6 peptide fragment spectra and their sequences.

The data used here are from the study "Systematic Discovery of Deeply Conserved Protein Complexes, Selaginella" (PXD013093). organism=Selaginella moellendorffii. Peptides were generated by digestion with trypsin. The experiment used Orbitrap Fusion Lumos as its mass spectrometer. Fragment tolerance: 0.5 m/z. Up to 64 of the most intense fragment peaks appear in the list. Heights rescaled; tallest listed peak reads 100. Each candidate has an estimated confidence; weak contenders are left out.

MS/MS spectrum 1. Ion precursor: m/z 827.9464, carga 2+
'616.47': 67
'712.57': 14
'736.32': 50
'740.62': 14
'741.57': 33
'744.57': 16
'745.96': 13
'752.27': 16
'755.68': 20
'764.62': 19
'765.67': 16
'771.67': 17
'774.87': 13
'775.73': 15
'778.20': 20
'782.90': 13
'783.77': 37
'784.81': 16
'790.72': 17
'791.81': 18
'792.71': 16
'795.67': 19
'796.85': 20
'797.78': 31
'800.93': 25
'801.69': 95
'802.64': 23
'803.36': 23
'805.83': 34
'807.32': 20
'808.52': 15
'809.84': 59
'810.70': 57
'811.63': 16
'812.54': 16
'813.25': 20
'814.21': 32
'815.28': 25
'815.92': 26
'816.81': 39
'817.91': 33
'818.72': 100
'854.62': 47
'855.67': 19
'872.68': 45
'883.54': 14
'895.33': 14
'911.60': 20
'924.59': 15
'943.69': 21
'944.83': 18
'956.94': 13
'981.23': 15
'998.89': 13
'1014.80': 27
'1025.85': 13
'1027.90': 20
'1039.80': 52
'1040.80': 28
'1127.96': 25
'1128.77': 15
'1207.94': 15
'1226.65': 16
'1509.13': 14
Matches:
- EADIVIAAAGQPQMIK 98%
Peak annotations:
'616.47': 67 [y5]
'712.57': 14 [b7]
'736.32': 50 [?]
'740.62': 14 [?]
'741.57': 33 [?]
'744.57': 16 [y6]
'745.96': 13 [?]
'752.27': 16 [?]
'755.68': 20 [?]
'764.62': 19 [?]
'765.67': 16 [?]
'771.67': 17 [?]
'774.87': 13 [?]
'775.73': 15 [?]
'778.20': 20 [?]
'782.90': 13 [?]
'783.77': 37 [b8 or y7-18]
'784.81': 16 [?]
'790.72': 17 [?]
'791.81': 18 [?]
'792.71': 16 [?]
'795.67': 19 [?]
'796.85': 20 [?]
'797.78': 31 [?]
'800.93': 25 [?]
'801.69': 95 [y7]
'802.64': 23 [y7 M+1]
'803.36': 23 [?]
'805.83': 34 [?]
'807.32': 20 [?]
'808.52': 15 [?]
'809.84': 59 [?]
'810.70': 57 [?]
'811.63': 16 [?]
'812.54': 16 [?]
'813.25': 20 [?]
'814.21': 32 [?]
'815.28': 25 [?]
'815.92': 26 [?]
'816.81': 39 [?]
'817.91': 33 [?]
'818.72': 100 [parent-18^2]
'854.62': 47 [b9]
'855.67': 19 [b9 M+1]
'872.68': 45 [y8]
'883.54': 14 [?]
'895.33': 14 [?]
'911.60': 20 [b10]
'924.59': 15 [?]
'943.69': 21 [y9]
'944.83': 18 [?]
'956.94': 13 [?]
'981.23': 15 [?]
'998.89': 13 [?]
'1014.80': 27 [y10]
'1025.85': 13 [?]
'1027.90': 20 [?]
'1039.80': 52 [b11]
'1040.80': 28 [b11 M+1]
'1127.96': 25 [y11]
'1128.77': 15 [y11 M+1]
'1207.94': 15 [?]
'1226.65': 16 [?]
'1509.13': 14 [b15]

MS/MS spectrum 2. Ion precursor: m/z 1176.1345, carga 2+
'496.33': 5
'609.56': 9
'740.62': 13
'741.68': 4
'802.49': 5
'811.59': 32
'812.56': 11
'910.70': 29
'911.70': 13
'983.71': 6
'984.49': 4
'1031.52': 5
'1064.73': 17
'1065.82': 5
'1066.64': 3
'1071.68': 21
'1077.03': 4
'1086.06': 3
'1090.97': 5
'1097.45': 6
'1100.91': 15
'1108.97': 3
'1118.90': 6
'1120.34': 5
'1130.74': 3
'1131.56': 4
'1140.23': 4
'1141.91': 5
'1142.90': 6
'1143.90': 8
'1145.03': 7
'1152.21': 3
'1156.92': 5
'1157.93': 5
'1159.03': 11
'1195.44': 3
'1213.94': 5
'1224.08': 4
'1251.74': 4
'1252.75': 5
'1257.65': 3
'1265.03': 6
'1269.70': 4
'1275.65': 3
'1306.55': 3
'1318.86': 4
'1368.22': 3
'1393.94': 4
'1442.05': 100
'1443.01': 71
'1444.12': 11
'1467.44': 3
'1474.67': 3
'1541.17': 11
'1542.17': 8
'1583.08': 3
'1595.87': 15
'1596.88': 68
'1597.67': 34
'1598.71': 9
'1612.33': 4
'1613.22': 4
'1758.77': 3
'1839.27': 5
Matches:
- [+42.0106]-ASPVVLMAVPMLPDLELALDSK 90%
Peak annotations:
'496.33': 5 [b5]
'609.56': 9 [b6]
'740.62': 13 [b7]
'741.68': 4 [b7 M+1]
'802.49': 5 [?]
'811.59': 32 [b8]
'812.56': 11 [b8 M+1]
'910.70': 29 [b9]
'911.70': 13 [b9 M+1]
'983.71': 6 [?]
'984.49': 4 [?]
'1031.52': 5 [?]
'1064.73': 17 [?]
'1065.82': 5 [?]
'1066.64': 3 [?]
'1071.68': 21 [?]
'1077.03': 4 [?]
'1086.06': 3 [?]
'1090.97': 5 [?]
'1097.45': 6 [?]
'1100.91': 15 [y10]
'1108.97': 3 [?]
'1118.90': 6 [?]
'1120.34': 5 [?]
'1130.74': 3 [?]
'1131.56': 4 [?]
'1140.23': 4 [?]
'1141.91': 5 [?]
'1142.90': 6 [?]
'1143.90': 8 [?]
'1145.03': 7 [?]
'1152.21': 3 [?]
'1156.92': 5 [?]
'1157.93': 5 [?]
'1159.03': 11 [?]
'1195.44': 3 [?]
'1213.94': 5 [y11]
'1224.08': 4 [?]
'1251.74': 4 [b12]
'1252.75': 5 [?]
'1257.65': 3 [?]
'1265.03': 6 [?]
'1269.70': 4 [?]
'1275.65': 3 [?]
'1306.55': 3 [?]
'1318.86': 4 [?]
'1368.22': 3 [?]
'1393.94': 4 [?]
'1442.05': 100 [y13]
'1443.01': 71 [y13 M+1]
'1444.12': 11 [?]
'1467.44': 3 [?]
'1474.67': 3 [?]
'1541.17': 11 [y14]
'1542.17': 8 [y14 M+1]
'1583.08': 3 [?]
'1595.87': 15 [?]
'1596.88': 68 [?]
'1597.67': 34 [?]
'1598.71': 9 [?]
'1612.33': 4 [?]
'1613.22': 4 [?]
'1758.77': 3 [?]
'1839.27': 5 [?]

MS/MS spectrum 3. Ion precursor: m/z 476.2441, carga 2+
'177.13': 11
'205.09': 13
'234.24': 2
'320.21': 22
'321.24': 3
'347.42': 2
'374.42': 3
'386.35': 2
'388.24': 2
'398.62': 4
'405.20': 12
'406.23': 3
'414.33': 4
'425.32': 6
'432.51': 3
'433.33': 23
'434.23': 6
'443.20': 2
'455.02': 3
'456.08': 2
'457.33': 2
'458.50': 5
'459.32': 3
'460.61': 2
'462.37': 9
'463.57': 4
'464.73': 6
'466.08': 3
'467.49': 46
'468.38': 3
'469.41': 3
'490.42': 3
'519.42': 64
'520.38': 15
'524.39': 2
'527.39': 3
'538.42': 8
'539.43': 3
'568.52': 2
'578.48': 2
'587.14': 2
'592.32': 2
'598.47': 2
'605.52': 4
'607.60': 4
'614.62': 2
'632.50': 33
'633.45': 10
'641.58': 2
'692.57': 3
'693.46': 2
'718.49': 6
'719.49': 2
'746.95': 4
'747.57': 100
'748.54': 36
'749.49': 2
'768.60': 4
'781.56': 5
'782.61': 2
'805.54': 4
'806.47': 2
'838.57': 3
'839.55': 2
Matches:
- GFDLGDLSK 99%
Peak annotations:
'177.13': 11 [a2]
'205.09': 13 [b2]
'234.24': 2 [y2]
'320.21': 22 [b3]
'321.24': 3 [?]
'347.42': 2 [y3]
'374.42': 3 [?]
'386.35': 2 [?]
'388.24': 2 [?]
'398.62': 4 [?]
'405.20': 12 [?]
'406.23': 3 [?]
'414.33': 4 [?]
'425.32': 6 [?]
'432.51': 3 [?]
'433.33': 23 [b4]
'434.23': 6 [b4 M+1]
'443.20': 2 [?]
'455.02': 3 [?]
'456.08': 2 [?]
'457.33': 2 [?]
'458.50': 5 [?]
'459.32': 3 [?]
'460.61': 2 [?]
'462.37': 9 [y4]
'463.57': 4 [?]
'464.73': 6 [?]
'466.08': 3 [?]
'467.49': 46 [parent-18^2]
'468.38': 3 [?]
'469.41': 3 [?]
'490.42': 3 [b5]
'519.42': 64 [y5]
'520.38': 15 [y5 M+1]
'524.39': 2 [?]
'527.39': 3 [?]
'538.42': 8 [?]
'539.43': 3 [?]
'568.52': 2 [?]
'578.48': 2 [?]
'587.14': 2 [?]
'592.32': 2 [?]
'598.47': 2 [?]
'605.52': 4 [b6]
'607.60': 4 [?]
'614.62': 2 [?]
'632.50': 33 [y6]
'633.45': 10 [y6 M+1]
'641.58': 2 [?]
'692.57': 3 [?]
'693.46': 2 [?]
'718.49': 6 [b7]
'719.49': 2 [b7 M+1]
'746.95': 4 [?]
'747.57': 100 [y7]
'748.54': 36 [y7 M+1]
'749.49': 2 [?]
'768.60': 4 [?]
'781.56': 5 [?]
'782.61': 2 [?]
'805.54': 4 [b8]
'806.47': 2 [b8 M+1]
'838.57': 3 [?]
'839.55': 2 [?]

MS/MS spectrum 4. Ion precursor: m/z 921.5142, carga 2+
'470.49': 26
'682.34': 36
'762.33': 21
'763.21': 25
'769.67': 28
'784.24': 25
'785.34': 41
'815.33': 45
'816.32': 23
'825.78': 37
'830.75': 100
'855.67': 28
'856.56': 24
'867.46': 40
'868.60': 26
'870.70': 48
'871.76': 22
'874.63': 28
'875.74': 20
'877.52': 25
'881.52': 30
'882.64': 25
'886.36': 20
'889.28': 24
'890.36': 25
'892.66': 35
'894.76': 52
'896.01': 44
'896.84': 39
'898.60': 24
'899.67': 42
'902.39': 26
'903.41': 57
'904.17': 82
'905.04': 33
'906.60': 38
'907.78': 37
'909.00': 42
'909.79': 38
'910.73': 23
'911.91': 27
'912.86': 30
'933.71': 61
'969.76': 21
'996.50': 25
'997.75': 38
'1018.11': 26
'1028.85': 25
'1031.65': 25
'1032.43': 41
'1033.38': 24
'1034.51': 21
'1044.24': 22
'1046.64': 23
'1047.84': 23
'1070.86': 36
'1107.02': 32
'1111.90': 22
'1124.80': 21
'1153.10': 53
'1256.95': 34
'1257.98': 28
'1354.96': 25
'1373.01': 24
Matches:
- VLTSGQGETVTEGLPLLK 90%
Peak annotations:
'470.49': 26 [y4]
'682.34': 36 [?]
'762.33': 21 [?]
'763.21': 25 [?]
'769.67': 28 [y7]
'784.24': 25 [?]
'785.34': 41 [?]
'815.33': 45 [?]
'816.32': 23 [?]
'825.78': 37 [?]
'830.75': 100 [?]
'855.67': 28 [b9-18]
'856.56': 24 [?]
'867.46': 40 [?]
'868.60': 26 [?]
'870.70': 48 [y8]
'871.76': 22 [y8 M+1]
'874.63': 28 [?]
'875.74': 20 [?]
'877.52': 25 [?]
'881.52': 30 [?]
'882.64': 25 [?]
'886.36': 20 [?]
'889.28': 24 [?]
'890.36': 25 [?]
'892.66': 35 [?]
'894.76': 52 [?]
'896.01': 44 [?]
'896.84': 39 [?]
'898.60': 24 [?]
'899.67': 42 [?]
'902.39': 26 [?]
'903.41': 57 [?]
'904.17': 82 [?]
'905.04': 33 [?]
'906.60': 38 [?]
'907.78': 37 [?]
'909.00': 42 [?]
'909.79': 38 [?]
'910.73': 23 [?]
'911.91': 27 [?]
'912.86': 30 [parent-18^2]
'933.71': 61 [?]
'969.76': 21 [y9]
'996.50': 25 [?]
'997.75': 38 [?]
'1018.11': 26 [?]
'1028.85': 25 [?]
'1031.65': 25 [?]
'1032.43': 41 [?]
'1033.38': 24 [?]
'1034.51': 21 [?]
'1044.24': 22 [?]
'1046.64': 23 [?]
'1047.84': 23 [?]
'1070.86': 36 [y10]
'1107.02': 32 [?]
'1111.90': 22 [?]
'1124.80': 21 [?]
'1153.10': 53 [?]
'1256.95': 34 [y12]
'1257.98': 28 [y12 M+1]
'1354.96': 25 [b14-18]
'1373.01': 24 [b14]

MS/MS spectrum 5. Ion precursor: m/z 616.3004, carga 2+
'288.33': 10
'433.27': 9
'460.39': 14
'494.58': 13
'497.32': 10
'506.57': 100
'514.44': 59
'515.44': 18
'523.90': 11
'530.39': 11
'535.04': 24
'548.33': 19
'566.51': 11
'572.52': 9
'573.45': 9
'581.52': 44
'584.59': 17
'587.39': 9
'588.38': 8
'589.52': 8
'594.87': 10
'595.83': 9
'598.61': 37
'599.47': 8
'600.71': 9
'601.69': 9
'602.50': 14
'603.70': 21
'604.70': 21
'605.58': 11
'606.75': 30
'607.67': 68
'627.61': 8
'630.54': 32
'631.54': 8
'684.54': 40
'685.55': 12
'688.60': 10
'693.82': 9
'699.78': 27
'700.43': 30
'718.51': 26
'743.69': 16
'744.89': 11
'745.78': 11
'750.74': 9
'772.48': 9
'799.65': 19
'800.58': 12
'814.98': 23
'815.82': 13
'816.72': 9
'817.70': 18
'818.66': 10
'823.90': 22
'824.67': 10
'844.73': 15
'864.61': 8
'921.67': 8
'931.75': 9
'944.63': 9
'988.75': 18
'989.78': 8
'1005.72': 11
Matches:
- YGPDDGLPELR 99%
Peak annotations:
'288.33': 10 [y2]
'433.27': 9 [b4]
'460.39': 14 [?]
'494.58': 13 [?]
'497.32': 10 [?]
'506.57': 100 [y9^2]
'514.44': 59 [y4]
'515.44': 18 [y4 M+1]
'523.90': 11 [?]
'530.39': 11 [b5-18]
'535.04': 24 [y10^2]
'548.33': 19 [b5]
'566.51': 11 [?]
'572.52': 9 [?]
'573.45': 9 [?]
'581.52': 44 [?]
'584.59': 17 [?]
'587.39': 9 [b6-18]
'588.38': 8 [?]
'589.52': 8 [?]
'594.87': 10 [?]
'595.83': 9 [?]
'598.61': 37 [?]
'599.47': 8 [?]
'600.71': 9 [?]
'601.69': 9 [?]
'602.50': 14 [?]
'603.70': 21 [?]
'604.70': 21 [?]
'605.58': 11 [?]
'606.75': 30 [?]
'607.67': 68 [parent-18^2]
'627.61': 8 [y5]
'630.54': 32 [?]
'631.54': 8 [?]
'684.54': 40 [y6]
'685.55': 12 [y6 M+1]
'688.60': 10 [?]
'693.82': 9 [?]
'699.78': 27 [?]
'700.43': 30 [b7-18]
'718.51': 26 [b7]
'743.69': 16 [?]
'744.89': 11 [?]
'745.78': 11 [?]
'750.74': 9 [?]
'772.48': 9 [?]
'799.65': 19 [y7]
'800.58': 12 [y7 M+1]
'814.98': 23 [?]
'815.82': 13 [?]
'816.72': 9 [?]
'817.70': 18 [?]
'818.66': 10 [?]
'823.90': 22 [?]
'824.67': 10 [?]
'844.73': 15 [?]
'864.61': 8 [?]
'921.67': 8 [?]
'931.75': 9 [?]
'944.63': 9 [b9]
'988.75': 18 [?]
'989.78': 8 [?]
'1005.72': 11 [?]

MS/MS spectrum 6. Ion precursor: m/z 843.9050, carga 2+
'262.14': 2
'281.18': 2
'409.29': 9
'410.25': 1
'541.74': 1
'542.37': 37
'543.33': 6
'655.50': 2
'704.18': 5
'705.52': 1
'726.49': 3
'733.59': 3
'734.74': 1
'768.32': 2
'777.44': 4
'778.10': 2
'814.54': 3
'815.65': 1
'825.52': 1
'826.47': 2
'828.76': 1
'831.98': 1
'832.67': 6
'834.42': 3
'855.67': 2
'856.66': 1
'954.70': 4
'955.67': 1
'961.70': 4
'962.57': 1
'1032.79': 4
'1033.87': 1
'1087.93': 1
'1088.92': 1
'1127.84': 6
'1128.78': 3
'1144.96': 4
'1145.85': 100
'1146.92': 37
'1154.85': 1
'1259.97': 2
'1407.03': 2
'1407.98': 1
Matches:
- AM[+15.9949]SVQSLVEAINFFD 99%
Peak annotations:
'262.14': 2 [?]
'281.18': 2 [?]
'409.29': 9 [?]
'410.25': 1 [?]
'541.74': 1 [?]
'542.37': 37 [y4]
'543.33': 6 [y4 M+1]
'655.50': 2 [y5]
'704.18': 5 [?]
'705.52': 1 [?]
'726.49': 3 [y6]
'733.59': 3 [b7]
'734.74': 1 [b7 M+1]
'768.32': 2 [?]
'777.44': 4 [?]
'778.10': 2 [?]
'814.54': 3 [b8-18]
'815.65': 1 [?]
'825.52': 1 [?]
'826.47': 2 [?]
'828.76': 1 [?]
'831.98': 1 [?]
'832.67': 6 [b8]
'834.42': 3 [?]
'855.67': 2 [y7]
'856.66': 1 [y7 M+1]
'954.70': 4 [y8]
'955.67': 1 [y8 M+1]
'961.70': 4 [b9]
'962.57': 1 [b9 M+1]
'1032.79': 4 [b10]
'1033.87': 1 [b10 M+1]
'1087.93': 1 [?]
'1088.92': 1 [?]
'1127.84': 6 [b11-18]
'1128.78': 3 [?]
'1144.96': 4 [?]
'1145.85': 100 [b11]
'1146.92': 37 [b11 M+1]
'1154.85': 1 [?]
'1259.97': 2 [?]
'1407.03': 2 [?]
'1407.98': 1 [?]